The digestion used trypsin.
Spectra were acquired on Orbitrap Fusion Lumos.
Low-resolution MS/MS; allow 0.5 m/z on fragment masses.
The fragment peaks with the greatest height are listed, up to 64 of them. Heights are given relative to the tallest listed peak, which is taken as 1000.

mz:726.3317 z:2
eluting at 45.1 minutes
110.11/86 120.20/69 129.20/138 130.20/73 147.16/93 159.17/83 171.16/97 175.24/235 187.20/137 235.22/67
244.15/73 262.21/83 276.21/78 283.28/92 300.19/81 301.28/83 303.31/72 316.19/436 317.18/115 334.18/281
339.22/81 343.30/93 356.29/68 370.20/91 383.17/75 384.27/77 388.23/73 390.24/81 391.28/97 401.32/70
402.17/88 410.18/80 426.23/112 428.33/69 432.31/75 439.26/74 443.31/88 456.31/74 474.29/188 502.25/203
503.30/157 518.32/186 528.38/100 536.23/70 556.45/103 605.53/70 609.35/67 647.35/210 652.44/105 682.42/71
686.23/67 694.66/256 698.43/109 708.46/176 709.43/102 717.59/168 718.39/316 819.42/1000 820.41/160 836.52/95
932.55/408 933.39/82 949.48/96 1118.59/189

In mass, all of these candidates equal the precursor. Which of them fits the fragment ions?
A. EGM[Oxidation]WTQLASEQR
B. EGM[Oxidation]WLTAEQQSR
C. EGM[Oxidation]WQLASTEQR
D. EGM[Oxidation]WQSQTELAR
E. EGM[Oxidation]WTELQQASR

B fits best.

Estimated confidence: very high
Matched peaks:
- y7, 819.42
- b3-H2O, 316.19
- y8, 932.55
- y6, 718.39
- b3, 334.18
- y1, 175.24
- y5, 647.35
- b4-H2O, 502.25
- y9, 1118.59
- y4, 518.32
- parent-H2O²⁺, 717.59
- y7 M+1, 820.41
- b2, 187.20
- y2, 262.21
- immonium W, 159.17
- y8 M+1, 933.39
- y3, 390.24
- y7²⁺, 410.18
- y2-H2O, 244.15
- y7-H2O²⁺, 401.32